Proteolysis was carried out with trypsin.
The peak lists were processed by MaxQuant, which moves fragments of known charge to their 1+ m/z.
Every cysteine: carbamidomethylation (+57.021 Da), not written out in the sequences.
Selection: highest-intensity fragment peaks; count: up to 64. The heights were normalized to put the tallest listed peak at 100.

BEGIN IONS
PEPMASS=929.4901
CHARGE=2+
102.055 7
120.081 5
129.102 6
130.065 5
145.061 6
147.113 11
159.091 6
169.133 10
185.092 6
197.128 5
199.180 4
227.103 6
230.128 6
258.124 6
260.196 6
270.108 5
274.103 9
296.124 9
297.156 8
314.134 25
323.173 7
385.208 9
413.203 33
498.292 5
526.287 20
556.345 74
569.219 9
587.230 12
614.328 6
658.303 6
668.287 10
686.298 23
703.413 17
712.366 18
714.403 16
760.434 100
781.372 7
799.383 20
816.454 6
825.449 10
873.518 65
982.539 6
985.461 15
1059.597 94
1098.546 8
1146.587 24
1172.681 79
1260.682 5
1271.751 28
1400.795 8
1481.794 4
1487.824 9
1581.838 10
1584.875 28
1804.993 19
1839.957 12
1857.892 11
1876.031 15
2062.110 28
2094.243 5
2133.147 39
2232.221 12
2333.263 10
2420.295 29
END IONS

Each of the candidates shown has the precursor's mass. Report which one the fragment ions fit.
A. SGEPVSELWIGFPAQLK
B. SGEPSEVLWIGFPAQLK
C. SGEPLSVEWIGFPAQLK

B, peptide SGEPSEVLWIGFPAQLK. Compare the matched b and y ions: 16 for A, 19 for B and 14 for C.

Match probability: 0.99
Matched peaks:
102.055: immonium E
120.081: immonium F
129.102: y1-H2O
145.061: b2
147.113: y1
159.091: immonium W
185.092: internal PS
227.103: internal EP
260.196: y2
274.103: b3
296.124: internal EPS-H2O
297.156: internal PAQ
314.134: internal EPS
413.203: internal PSEV
526.287: internal PSEVL
556.345: y5
569.219: b6-H2O
587.230: b6
658.303: a7
668.287: b7-H2O
686.298: b7
703.413: y6
712.366: internal PSEVLW
760.434: y7
781.372: b8-H2O
799.383: b8
873.518: y8
985.461: b9
1059.597: y9
1098.546: b10
1172.681: y10
1271.751: y11
1400.795: y12
1487.824: y13
1584.875: y14